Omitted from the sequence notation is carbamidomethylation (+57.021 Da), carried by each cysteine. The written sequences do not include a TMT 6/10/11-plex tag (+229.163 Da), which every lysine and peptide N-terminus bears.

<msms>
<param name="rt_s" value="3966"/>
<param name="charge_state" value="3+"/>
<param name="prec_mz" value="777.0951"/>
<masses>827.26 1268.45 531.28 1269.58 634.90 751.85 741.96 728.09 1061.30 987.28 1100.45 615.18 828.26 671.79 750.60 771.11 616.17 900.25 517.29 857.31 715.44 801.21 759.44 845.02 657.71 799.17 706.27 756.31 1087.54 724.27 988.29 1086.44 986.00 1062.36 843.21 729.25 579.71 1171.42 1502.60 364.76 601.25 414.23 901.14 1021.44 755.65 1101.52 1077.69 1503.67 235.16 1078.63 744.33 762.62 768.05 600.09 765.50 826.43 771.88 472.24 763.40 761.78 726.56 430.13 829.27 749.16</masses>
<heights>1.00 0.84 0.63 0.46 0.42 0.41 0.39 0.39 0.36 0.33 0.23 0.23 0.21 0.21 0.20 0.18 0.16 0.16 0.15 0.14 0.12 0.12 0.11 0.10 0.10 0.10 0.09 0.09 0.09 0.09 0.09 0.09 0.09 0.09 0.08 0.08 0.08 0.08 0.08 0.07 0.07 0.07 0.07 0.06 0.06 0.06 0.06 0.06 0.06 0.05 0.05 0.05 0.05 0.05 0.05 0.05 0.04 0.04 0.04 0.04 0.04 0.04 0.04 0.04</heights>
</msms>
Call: NQQQVPHPAISGNIWAALR
Chance of being right: 99%
Formula: C101[13C]4H166N31[15N]O28 | Theoretical neutral mass: 2328.2654 Da | Error: -0.8 ppm | Backbone bonds with an ion: 15 of 18 | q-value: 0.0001 | Species: Mus musculus
Fragment annotation: 430.13 (y4); 616.17 (y5); 729.25 (y6); 843.21 (y7); 900.25 (y8); 987.28 (y9); 1100.45 (y10); 1171.42 (y11); 1268.45 (y12); 634.90 (y12++); 1502.60 (y14); 751.85 (y14++); 472.24 (b2); 600.09 (b3); 728.09 (b4); 827.26 (b5); 1061.30 (b7); 531.28 (b7++); 579.71 (b8++); 615.18 (b9++); 671.79 (b10++); 715.44 (b11++); 857.31 (b14++); 986.00 (b16++); 1021.44 (b17++); 706.27 (b11-H2O++); 799.17 (a5); 801.21 (y15++ or b13++); 771.11 (parent-H2O+++); 828.26 (b5 iso1); 901.14 (y8 iso1); 988.29 (y9 iso1); 1062.36 (b7 iso1); 1101.52 (y10 iso1); 1269.58 (y12 iso1); 1503.67 (y14 iso1)

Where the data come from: Material from Mus musculus was analysed. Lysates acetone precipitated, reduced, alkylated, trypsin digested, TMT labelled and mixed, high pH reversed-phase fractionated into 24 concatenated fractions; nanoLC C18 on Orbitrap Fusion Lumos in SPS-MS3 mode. The proteins were cleaved with trypsin. Fragmentation was done with CID. Fragment masses are of low resolution, good to about 0.5 m/z.